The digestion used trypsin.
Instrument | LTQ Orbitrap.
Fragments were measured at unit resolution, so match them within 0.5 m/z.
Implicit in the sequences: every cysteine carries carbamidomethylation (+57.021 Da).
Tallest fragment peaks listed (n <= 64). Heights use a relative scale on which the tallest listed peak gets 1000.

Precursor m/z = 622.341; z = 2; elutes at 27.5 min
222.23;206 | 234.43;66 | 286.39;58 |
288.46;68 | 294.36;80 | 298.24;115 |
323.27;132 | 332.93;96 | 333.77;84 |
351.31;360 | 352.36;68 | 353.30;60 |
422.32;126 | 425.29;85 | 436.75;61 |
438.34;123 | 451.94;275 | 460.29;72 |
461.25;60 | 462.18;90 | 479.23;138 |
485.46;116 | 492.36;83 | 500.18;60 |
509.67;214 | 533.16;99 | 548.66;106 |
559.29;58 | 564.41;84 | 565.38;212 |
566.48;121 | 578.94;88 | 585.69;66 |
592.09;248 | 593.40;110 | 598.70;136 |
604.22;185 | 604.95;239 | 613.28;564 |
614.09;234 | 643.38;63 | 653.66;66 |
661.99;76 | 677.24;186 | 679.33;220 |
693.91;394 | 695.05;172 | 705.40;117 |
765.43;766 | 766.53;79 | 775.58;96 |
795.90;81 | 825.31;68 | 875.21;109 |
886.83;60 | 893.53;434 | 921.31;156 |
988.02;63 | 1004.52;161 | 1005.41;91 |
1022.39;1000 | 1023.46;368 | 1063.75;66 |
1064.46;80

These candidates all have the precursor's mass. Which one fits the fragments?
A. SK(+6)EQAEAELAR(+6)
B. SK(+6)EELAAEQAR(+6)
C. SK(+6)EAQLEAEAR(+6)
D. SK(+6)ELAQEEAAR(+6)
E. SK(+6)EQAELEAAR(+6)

E

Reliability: 99%
Assigned peaks: {"b2": 222.23, "y3 or a3": 323.27, "b3": 351.31, "b3 13C": 352.36, "b4-NH3": 462.18, "b4": 479.23, "y5": 565.38, "y10²⁺": 578.94, "precursor-H2O²⁺": 613.28, "b6": 679.33, "y7": 765.43, "y7 13C": 766.53, "y8": 893.53, "b8": 921.31, "y9-H2O": 1004.52, "y9-H2O 13C": 1005.41, "y9": 1022.39, "y9 13C": 1023.46, "b10": 1063.75}